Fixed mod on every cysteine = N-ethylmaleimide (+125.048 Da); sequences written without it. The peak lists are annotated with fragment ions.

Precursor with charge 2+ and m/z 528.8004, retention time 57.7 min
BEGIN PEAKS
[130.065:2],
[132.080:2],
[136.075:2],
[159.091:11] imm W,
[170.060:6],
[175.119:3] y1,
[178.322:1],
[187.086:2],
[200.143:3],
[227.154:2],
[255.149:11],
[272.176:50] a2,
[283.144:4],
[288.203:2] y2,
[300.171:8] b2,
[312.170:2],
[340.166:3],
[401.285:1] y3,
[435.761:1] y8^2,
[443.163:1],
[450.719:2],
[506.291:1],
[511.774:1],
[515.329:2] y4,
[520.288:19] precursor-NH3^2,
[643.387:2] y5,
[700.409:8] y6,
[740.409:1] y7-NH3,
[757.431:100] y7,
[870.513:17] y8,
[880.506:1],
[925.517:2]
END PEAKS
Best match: WIGGQNLLR (very high, 99%)
Precursor error: -1.3 ppm | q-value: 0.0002 | Order taken from the database: none

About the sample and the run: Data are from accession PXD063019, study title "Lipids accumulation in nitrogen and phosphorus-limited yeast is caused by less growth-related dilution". Species listed for the study: Yarrowia lipolytica and Rhodotorula toruloides. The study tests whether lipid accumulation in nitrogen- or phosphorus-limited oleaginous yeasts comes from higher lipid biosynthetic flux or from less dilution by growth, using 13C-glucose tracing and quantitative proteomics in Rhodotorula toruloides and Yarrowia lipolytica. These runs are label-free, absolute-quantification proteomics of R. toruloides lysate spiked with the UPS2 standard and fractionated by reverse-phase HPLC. The sample: strain: IFO0880; material: cells; method: label-free data-dependent acquisition, Orbitrap Fusion Lumos. enzyme=trypsin. Fragmentation used: HCD.